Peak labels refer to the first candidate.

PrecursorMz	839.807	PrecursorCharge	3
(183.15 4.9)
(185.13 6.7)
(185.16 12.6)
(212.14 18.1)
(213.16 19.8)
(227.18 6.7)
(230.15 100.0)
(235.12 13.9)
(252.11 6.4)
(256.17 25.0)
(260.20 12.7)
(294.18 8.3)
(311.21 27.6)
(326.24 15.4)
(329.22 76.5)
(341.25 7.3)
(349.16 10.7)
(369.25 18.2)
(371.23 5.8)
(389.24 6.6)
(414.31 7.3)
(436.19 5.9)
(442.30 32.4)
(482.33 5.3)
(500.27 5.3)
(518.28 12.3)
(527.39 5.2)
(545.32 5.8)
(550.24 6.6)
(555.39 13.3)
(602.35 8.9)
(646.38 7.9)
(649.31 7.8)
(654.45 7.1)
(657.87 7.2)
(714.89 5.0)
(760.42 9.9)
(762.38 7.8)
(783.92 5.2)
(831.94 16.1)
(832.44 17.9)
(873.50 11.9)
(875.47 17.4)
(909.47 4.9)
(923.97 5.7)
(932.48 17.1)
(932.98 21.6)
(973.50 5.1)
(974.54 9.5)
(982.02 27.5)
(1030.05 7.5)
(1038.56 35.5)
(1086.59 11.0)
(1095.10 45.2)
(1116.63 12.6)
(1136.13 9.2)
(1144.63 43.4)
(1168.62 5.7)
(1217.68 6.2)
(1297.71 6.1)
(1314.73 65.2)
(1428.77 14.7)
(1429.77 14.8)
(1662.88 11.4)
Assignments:
230.15	b2
329.22	b3
1314.73	y12
1095.10	y20++
1144.63	y21++
1038.56	y19++
442.30	b4
311.21	b3-H2O
982.02	y18++
932.98	y17++ iso1
213.16	internal-VI
212.14	b2-H2O
832.44	y15++ iso1
875.47	y16++
932.48	y17++
831.94	y15++
326.24	internal-VII
1429.77	y13 iso1
1428.77	y13
235.12	internal-PH
555.39	b5
260.20	y2
185.16	internal-VI-CO
1116.63	y10
518.28	y4
873.50	y7
1662.88	y15
1086.59	y20-NH3++
349.16	internal-PHN
760.42	y6
1136.13	y21-NH3++
602.35	b11++
646.38	y5
1030.05	y19-NH3++
414.31	a4
341.25	internal-KVI
657.87	y12++
654.45	b6
227.18	internal-II
389.24	y3
252.11	internal-HN
1217.68	y11
436.19	internal-NSPH
371.23	y3-H2O
545.32	b10++
923.97	y17-NH3++
500.27	y4-H2O
527.39	a5
973.50	y18-NH3++
714.89	y13++
Peptide matches:
  TKVIIVNSPHNPTGSVLNKEELK (0.99)
Elemental formula: C111H189N31O35
Calculated monoisotopic mass: 2516.3962 Da
Intensity explained: 88%
Bond coverage: 17 of 22
Protein match: Aminotransferase (COPRO5265_1194, B5Y9Q5)
Location: 165-187
Observed mass: 2516.399 Da

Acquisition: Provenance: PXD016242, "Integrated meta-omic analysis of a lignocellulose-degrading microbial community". Conditions of this sample: organism: SEM1b microbial consortium (Ruminiclostridium thermocellum, Coprothermobacter proteolyticus, Methanothermobacter thermautotrophicus and others); material: cells from culture; medium: spruce cellulose medium; time: 23 h. Proteolysis: trypsin. Instrument: Q Exactive, HCD.